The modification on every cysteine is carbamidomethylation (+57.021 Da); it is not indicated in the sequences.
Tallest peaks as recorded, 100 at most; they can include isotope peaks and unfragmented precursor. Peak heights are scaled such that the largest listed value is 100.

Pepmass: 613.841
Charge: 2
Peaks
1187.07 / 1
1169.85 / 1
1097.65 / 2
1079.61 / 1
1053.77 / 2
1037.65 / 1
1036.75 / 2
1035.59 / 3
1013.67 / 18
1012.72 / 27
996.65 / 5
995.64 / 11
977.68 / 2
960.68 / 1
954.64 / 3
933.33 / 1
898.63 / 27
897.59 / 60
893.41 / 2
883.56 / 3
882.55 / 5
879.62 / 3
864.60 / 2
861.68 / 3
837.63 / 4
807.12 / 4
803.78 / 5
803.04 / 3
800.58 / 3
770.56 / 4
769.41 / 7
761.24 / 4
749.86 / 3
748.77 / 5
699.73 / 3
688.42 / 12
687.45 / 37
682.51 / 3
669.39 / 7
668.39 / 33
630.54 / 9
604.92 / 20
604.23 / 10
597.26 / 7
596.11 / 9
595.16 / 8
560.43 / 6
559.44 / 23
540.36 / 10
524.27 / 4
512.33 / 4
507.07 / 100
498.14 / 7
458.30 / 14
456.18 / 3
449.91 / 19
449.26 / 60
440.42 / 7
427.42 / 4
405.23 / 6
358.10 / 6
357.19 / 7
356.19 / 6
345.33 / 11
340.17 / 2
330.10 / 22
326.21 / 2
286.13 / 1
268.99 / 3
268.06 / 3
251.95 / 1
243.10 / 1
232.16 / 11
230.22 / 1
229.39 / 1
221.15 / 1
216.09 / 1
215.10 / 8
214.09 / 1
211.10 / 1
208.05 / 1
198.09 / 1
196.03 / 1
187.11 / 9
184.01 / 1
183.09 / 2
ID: DVDPIGATLIGR - very high
Mods: none
Molecular formula: C53H91N15O18
Theoretical neutral mass: 1225.6667 Da
Backbone bonds with an ion: 9 of 11
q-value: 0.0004
Neutral mass: 1225.667 Da
Residues the ladder does not order: D1-V2, G11-R12
Peak labels: 187.11 a2; 215.10 b2; 232.16 y2; 330.10 b3; 345.33 y3; 449.26 y9++; 458.30 y4; 507.07 y10++; 512.33 a5; 540.36 b5; 559.44 y5; 560.43 y5 M+1; 604.92 precursor-H2O++; 630.54 y6; 668.39 b7; 687.45 y7; 688.42 y7 M+1; 769.41 b8; 770.56 b8 M+1; 800.58 y8; 864.60 b9-H2O; 879.62 y9-H2O; 882.55 b9; 897.59 y9; 898.63 y9 M+1; 995.64 b10 or y10-NH3; 1012.72 y10; 1013.67 y10 M+1

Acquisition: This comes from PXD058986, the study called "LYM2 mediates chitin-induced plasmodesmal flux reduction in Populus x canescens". Organism of origin: Populus tremula x Populus alba. Conditions of this sample: strain: INRA 717-1B4; material: leaf; extract: chitin bead affinity pull-down, SDS-PAGE gel slice in-gel tryptic digest. Peptides were produced with trypsin as the protease. MS used: LTQ Orbitrap Velos. Fragment tolerance: 0.5 m/z.